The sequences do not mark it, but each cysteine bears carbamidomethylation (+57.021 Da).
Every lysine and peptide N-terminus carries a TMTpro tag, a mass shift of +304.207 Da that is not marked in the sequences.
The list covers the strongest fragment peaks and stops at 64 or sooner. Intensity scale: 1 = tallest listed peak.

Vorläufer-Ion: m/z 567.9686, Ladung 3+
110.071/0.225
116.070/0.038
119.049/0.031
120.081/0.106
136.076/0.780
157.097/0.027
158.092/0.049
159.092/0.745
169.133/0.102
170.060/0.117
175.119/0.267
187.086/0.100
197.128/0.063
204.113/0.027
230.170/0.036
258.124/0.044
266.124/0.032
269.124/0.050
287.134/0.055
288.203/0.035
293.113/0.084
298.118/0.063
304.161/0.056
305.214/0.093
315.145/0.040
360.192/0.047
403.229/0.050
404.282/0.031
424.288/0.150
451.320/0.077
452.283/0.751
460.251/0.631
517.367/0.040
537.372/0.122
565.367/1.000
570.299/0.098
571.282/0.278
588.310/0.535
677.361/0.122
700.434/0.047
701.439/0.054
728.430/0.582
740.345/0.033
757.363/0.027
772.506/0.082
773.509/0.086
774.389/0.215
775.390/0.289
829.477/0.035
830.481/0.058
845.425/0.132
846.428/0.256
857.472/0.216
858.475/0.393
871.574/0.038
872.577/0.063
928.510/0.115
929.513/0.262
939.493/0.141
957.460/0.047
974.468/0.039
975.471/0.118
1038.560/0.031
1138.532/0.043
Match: FIYEAWQGVER
Confidence: firm
PTMs: only the fixed ones
Monoisotopic mass: 1700.8847 Da
Mass error: -0.4 ppm
From protein: Mapk-regulated corepressor-interacting protein 1 (Mcrip1, B0BN72)
Location: 39-49
Protein's organism: Rattus norvegicus
Stretches of unproven order: none
Assignments: 120.081 = immonium F, 136.076 = immonium Y, 157.097 = int. GV, 158.092 = y(1)-NH3+, 159.092 = immonium W, 175.119 = y(1)+, 258.124 = int. AW, 287.134 = y(2)-NH3+, 293.113 = int. YE, 304.161 = y(2)+, 305.214 = cleaved tag, 315.145 = int. WQ, 403.229 = y(3)+, 424.288 = a(1)+, 452.283 = b(1)+, 460.251 = y(4)+, 537.372 = a(2)+, 565.367 = b(2)+, 570.299 = y(5)-H2O+, 571.282 = y(5)-NH3+, 588.310 = y(5)+, 700.434 = a(3)+, 728.430 = b(3)+, 757.363 = y(6)-NH3+, 774.389 = y(6)+, 829.477 = a(4)+, 845.425 = y(7)+, 857.472 = b(4)+, 928.510 = b(5)+, 974.468 = y(8)+

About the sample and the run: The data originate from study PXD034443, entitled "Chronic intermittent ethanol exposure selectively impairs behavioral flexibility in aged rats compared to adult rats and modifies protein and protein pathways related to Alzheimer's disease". Sampled organism(s): Rattus norvegicus. The digestion used trypsin. The mass spectrometer was Q Exactive HF.